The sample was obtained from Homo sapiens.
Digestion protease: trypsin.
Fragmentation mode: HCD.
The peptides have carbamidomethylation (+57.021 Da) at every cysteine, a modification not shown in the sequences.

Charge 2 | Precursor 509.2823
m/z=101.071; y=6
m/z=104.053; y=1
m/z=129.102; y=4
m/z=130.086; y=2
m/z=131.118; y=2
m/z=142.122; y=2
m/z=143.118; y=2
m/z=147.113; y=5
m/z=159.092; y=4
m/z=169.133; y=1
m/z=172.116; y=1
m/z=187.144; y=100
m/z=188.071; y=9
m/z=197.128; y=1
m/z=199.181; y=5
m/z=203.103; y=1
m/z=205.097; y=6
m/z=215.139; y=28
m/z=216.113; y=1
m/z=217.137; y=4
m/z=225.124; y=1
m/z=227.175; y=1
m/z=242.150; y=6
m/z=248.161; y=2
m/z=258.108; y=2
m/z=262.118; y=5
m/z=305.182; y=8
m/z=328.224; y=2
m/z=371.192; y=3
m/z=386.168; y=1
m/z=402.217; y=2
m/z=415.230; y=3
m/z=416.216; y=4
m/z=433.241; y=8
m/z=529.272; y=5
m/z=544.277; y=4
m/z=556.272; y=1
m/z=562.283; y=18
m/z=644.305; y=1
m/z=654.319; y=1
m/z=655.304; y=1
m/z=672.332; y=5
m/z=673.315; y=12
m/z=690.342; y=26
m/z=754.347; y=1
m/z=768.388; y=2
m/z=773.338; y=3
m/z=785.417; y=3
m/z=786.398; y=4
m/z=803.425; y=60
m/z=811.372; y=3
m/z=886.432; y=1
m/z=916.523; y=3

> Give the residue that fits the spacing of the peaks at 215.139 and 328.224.
The interval measures 113.085 and matches leucine or isoleucine (L/I), residue mass 113.084.

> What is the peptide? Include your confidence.
TLLQEQGTK, probability 99%

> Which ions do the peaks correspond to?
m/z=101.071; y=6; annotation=imm(Q)
m/z=104.053; y=1; annotation=none
m/z=129.102; y=4; annotation=y1-H2O
m/z=130.086; y=2; annotation=y1-NH3
m/z=131.118; y=2; annotation=none
m/z=142.122; y=2; annotation=none
m/z=143.118; y=2; annotation=none
m/z=147.113; y=5; annotation=y1
m/z=159.092; y=4; annotation=none
m/z=169.133; y=1; annotation=none
m/z=172.116; y=1; annotation=none
m/z=187.144; y=100; annotation=a2
m/z=188.071; y=9; annotation=none
m/z=197.128; y=1; annotation=b2-H2O
m/z=199.181; y=5; annotation=internal LL-CO
m/z=203.103; y=1; annotation=none
m/z=205.097; y=6; annotation=none
m/z=215.139; y=28; annotation=b2
m/z=216.113; y=1; annotation=none
m/z=217.137; y=4; annotation=none
m/z=225.124; y=1; annotation=none
m/z=227.175; y=1; annotation=internal LL
m/z=242.150; y=6; annotation=internal LQ
m/z=248.161; y=2; annotation=y2
m/z=258.108; y=2; annotation=internal QE
m/z=262.118; y=5; annotation=none
m/z=305.182; y=8; annotation=y3
m/z=328.224; y=2; annotation=b3
m/z=371.192; y=3; annotation=internal LQE
m/z=386.168; y=1; annotation=internal QEQ
m/z=402.217; y=2; annotation=y7++
m/z=415.230; y=3; annotation=y4-H2O
m/z=416.216; y=4; annotation=y4-NH3
m/z=433.241; y=8; annotation=y4
m/z=529.272; y=5; annotation=none
m/z=544.277; y=4; annotation=y5-H2O
m/z=556.272; y=1; annotation=none
m/z=562.283; y=18; annotation=y5
m/z=644.305; y=1; annotation=none
m/z=654.319; y=1; annotation=none
m/z=655.304; y=1; annotation=none
m/z=672.332; y=5; annotation=y6-H2O
m/z=673.315; y=12; annotation=y6-NH3
m/z=690.342; y=26; annotation=y6
m/z=754.347; y=1; annotation=none
m/z=768.388; y=2; annotation=none
m/z=773.338; y=3; annotation=none
m/z=785.417; y=3; annotation=y7-H2O
m/z=786.398; y=4; annotation=y7-NH3
m/z=803.425; y=60; annotation=y7
m/z=811.372; y=3; annotation=none
m/z=886.432; y=1; annotation=none
m/z=916.523; y=3; annotation=none

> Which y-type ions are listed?
y1, y2, y3, y4, y5, y6 and y7.

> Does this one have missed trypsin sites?
No, none.

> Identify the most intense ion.
The peak at m/z 187.144 comes from a2, that is, the first 2 residues (TL), charge 1+, minus CO.